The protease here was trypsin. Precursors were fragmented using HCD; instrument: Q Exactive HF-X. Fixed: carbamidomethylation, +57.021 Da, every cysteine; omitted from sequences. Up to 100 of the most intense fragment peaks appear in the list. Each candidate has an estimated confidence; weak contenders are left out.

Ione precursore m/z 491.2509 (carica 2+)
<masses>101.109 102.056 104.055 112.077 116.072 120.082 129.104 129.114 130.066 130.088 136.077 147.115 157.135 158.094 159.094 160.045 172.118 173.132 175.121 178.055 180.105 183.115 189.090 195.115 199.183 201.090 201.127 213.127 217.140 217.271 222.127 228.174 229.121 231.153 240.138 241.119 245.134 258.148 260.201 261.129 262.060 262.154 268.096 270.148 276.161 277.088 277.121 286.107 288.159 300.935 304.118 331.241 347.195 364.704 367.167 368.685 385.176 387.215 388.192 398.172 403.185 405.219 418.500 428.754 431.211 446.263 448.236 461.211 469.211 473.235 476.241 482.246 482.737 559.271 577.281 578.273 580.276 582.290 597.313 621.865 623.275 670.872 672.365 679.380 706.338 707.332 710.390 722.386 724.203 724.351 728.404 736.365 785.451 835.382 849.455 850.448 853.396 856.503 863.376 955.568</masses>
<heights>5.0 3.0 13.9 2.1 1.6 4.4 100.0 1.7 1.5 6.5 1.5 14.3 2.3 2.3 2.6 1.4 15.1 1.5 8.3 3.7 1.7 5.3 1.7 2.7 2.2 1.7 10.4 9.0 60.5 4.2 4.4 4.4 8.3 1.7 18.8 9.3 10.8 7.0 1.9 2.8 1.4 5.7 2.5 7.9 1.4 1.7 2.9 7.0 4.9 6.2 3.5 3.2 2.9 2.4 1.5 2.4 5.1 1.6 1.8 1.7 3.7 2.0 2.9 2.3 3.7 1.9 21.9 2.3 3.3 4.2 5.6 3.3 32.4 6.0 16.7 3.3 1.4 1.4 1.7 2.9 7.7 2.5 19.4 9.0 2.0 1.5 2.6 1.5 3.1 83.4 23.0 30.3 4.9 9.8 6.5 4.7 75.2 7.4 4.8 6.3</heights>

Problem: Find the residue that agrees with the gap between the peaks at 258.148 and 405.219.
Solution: The two peaks differ by 147.071; this matches phenylalanine (F), residue mass 147.068.

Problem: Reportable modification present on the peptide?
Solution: Nope.

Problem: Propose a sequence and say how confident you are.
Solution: KEFEWSR - 99%

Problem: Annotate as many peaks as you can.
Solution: a1 (101.109), imm. E (102.056), imm. F (120.082), imm. R (129.114), y1-NH3 (158.094), imm. W (159.094), y1 (175.121), b2-H2O (240.138), b2-NH3 (241.119), b2 (258.148), y2 (262.154), b3-NH3 (388.192), b3 (405.219), y3-NH3 (431.211), y3 (448.236), precursor-H2O++ (482.246), precursor-NH3++ (482.737), y4-H2O (559.271), y4 (577.281), y5-H2O (706.338), y5 (724.351), y6-H2O (835.382), y6 (853.396)